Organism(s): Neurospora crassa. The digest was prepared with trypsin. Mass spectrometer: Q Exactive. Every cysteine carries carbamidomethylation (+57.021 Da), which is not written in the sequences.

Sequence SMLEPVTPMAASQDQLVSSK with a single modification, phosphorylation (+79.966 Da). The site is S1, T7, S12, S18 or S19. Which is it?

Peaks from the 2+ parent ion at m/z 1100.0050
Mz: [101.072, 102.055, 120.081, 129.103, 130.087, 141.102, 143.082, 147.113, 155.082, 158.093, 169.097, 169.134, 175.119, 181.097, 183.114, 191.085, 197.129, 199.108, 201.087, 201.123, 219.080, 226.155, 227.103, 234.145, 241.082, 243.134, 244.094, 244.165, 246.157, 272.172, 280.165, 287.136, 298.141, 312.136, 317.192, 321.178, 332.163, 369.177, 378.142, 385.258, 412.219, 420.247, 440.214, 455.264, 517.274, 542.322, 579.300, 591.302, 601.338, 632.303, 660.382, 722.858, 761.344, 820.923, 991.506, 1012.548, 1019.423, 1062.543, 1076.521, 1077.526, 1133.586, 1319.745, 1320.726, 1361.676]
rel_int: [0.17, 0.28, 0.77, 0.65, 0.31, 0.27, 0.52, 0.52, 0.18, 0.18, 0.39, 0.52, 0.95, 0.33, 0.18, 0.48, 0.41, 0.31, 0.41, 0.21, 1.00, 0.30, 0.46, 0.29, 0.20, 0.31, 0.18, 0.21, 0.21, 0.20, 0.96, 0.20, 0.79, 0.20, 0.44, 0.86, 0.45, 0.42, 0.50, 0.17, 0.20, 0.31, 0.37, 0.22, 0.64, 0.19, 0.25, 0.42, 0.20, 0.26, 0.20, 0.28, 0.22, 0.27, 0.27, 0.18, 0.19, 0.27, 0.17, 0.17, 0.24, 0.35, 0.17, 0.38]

With the modification on T7 there is a fit to y9 at 991.506, y10 at 1062.543 and y13 at 1361.676; with it on S12 there is not. The site that agrees with b2 at 219.080 and b3 at 332.163 is T7 and not S1. y3 at 321.178, y4 at 420.247 and y13 at 1361.676 can be explained by T7 but not by S18. Assigned site T7: SMLEPVT(+79.97)PMAASQDQLVSSK.

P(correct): 99%
Peak annotations: 101.072 -> immonium Q, 102.055 -> immonium E, 129.103 -> y1-H2O, 130.087 -> y1-NH3, 147.113 -> y1, 191.085 -> a2, 219.080 -> b2, 234.145 -> y2, 287.136 -> int. ASQ, 321.178 -> y3, 332.163 -> b3, 378.142 -> int. PVT(+79.97), 420.247 -> y4, 722.858 -> y14-H3PO4(2+), 820.923 -> y16-H3PO4(2+), 991.506 -> y9, 1062.543 -> y10, 1133.586 -> y11, 1361.676 -> y13